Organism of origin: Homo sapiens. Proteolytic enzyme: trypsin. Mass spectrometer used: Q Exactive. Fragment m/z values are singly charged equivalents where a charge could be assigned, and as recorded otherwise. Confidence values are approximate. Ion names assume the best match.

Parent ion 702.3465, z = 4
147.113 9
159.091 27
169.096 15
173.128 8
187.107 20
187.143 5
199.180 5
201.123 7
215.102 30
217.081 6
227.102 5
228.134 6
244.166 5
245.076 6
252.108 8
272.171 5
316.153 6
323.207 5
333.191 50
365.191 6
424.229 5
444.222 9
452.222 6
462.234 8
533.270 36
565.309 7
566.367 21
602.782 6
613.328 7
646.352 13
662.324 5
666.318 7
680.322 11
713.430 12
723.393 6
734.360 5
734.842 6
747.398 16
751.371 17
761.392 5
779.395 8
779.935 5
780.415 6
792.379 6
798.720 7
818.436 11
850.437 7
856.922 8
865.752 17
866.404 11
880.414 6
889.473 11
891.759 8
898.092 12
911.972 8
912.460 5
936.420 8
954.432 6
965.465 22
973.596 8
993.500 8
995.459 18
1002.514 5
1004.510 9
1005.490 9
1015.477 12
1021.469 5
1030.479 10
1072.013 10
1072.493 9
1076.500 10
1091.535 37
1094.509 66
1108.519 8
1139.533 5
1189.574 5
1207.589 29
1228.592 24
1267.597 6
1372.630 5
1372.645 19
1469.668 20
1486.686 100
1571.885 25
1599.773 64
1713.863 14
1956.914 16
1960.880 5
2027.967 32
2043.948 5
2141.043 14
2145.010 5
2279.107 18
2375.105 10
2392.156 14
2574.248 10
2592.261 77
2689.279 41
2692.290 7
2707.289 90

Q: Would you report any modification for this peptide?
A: Nope.

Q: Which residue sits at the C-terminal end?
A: K (lysine).

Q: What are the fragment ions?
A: [(147.11, "y1"), (159.09, "Imm-W"), (173.13, "internal TV-CO"), (187.11, "a2"), (201.12, "internal TV"), (215.10, "b2"), (217.08, "internal DT"), (228.13, "internal IN"), (245.08, "internal DE"), (252.11, "internal NH"), (316.15, "b3"), (333.19, "y2"), (365.19, "internal NHL"), (444.22, "y3-H2O"), (452.22, "internal TVNH"), (462.23, "y3"), (533.27, "y4"), (646.35, "y5"), (666.32, "b6"), (734.84, "y14-H2O++"), (747.40, "y6"), (779.40, "b7"), (818.44, "y7"), (850.44, "b8"), (889.47, "y8"), (965.47, "b9"), (1004.51, "y9"), (1030.48, "b20++"), (1072.01, "b21-H2O++"), (1072.49, "b21-NH3++"), (1076.50, "b10-H2O"), (1091.54, "y10"), (1094.51, "b10"), (1189.57, "b11-H2O"), (1207.59, "b11"), (1228.59, "y11"), (1267.60, "y12-H2O"), (1372.65, "y13"), (1469.67, "y14-NH3"), (1486.69, "y14"), (1599.77, "y15"), (1956.91, "y18"), (2027.97, "y19"), (2141.04, "y20"), (2375.11, "y22-NH3"), (2392.16, "y22"), (2574.25, "y24-H2O"), (2592.26, "y24"), (2689.28, "y25-H2O"), (2707.29, "y25")]

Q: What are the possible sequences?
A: VDTVNHLADELINSGHSDAATIAEWK
Assignment confidence: 99%

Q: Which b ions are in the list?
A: b2, b3, b6, b7, b8, b9, b10, b11 and b20.